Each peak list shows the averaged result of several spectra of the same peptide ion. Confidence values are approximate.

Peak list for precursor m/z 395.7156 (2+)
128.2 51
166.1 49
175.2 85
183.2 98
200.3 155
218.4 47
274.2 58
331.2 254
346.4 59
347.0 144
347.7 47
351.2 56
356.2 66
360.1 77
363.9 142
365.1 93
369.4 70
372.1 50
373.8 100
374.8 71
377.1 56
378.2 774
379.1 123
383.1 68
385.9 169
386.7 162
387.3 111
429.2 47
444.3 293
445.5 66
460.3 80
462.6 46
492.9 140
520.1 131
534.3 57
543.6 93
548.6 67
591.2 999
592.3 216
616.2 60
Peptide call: AQM(+15.99)IGVR - 99%
Modifications: oxidation on M3
Calculated mass: 789.4167 Da
Intensity explained: 44%
Backbone bonds with an ion: 5 of 6
Species: Escherichia coli
Assigned peaks:
175.2 → y1
183.2 → b2-NH3
200.3 → b2
274.2 → y2
331.2 → y3
347.0 → b3
444.3 → y4
460.3 → b4
591.2 → y5
592.3 → y5 iso1
616.2 → b6

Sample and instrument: The sample originates from Escherichia coli. The data were collected using CID fragmentation. The fragment scans are low resolution (about ±0.5 m/z).